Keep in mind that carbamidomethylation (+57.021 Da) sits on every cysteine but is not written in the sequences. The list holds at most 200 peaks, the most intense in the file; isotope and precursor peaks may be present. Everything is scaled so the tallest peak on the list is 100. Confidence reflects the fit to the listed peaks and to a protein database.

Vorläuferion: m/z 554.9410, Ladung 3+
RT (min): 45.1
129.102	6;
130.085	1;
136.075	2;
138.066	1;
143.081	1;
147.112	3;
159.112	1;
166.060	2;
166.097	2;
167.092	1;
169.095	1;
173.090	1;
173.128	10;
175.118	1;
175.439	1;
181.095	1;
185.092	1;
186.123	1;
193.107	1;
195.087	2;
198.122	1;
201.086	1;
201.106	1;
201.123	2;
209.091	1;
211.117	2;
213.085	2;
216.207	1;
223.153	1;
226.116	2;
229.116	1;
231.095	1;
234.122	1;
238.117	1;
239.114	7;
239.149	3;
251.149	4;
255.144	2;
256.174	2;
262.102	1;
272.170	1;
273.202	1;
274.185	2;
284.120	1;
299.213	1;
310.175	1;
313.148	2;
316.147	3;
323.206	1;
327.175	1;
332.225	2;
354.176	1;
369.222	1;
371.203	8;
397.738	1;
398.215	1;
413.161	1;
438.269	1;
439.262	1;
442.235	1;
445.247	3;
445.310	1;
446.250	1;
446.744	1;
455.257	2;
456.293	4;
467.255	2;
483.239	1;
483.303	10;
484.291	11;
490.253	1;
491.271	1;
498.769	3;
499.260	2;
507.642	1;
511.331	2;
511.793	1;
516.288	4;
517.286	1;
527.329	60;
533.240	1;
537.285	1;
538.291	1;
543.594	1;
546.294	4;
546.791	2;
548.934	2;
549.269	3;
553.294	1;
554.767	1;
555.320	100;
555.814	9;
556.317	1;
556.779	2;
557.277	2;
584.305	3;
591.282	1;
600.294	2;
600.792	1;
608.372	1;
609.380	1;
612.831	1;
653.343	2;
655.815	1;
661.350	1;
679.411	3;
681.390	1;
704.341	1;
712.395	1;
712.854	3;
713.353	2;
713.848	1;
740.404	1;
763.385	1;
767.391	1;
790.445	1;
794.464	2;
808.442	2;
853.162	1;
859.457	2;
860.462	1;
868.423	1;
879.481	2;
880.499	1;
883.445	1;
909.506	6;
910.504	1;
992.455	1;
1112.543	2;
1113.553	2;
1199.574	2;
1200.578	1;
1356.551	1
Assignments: y1 175.12 | a2 211.12 | b2 239.11 | b6-NH3^2 316.15 | y7^2 327.18 | y5 445.25 | y5 13C 446.25 | y6-NH3 499.26 | y6 516.29 | b5-H2O 533.24 | p-H2O^3 548.93 | p-NH3^3 549.27 | y11^2 556.78 | y11^2 13C 557.28 | y12-H2O^2 591.28 | y12^2 600.29 | y12^2 13C 600.79 | y7 653.34 | y13-NH3^2 655.82 | y14-NH3^2 704.34 | y14^2 712.85 | y14^2 13C 713.35 | y15^2 763.39 | y8 767.39 | y9 868.42 | b9-H2O 992.46 | y11 1112.54 | y11 13C 1113.55 | y12 1199.57 | y12 13C 1200.58
Best match: HTPQSPFTNHAAAAGR
Probability correct: 0.99
Modifications: none
Monoisotopic mass: 1661.8023 Da
Share of listed intensity explained: 14%
Bond coverage: 10 of 15
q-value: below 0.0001
Protein match: Mitochondrial nucleoid-associated protein 1 (MTNAP1, Q9BSJ5)
Protein positions: 438-453
Organism: Homo sapiens
Neutral mass: 1661.801 Da

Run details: The study covers Homo sapiens and Mus musculus. The protease used was trypsin. Measured on Q Exactive.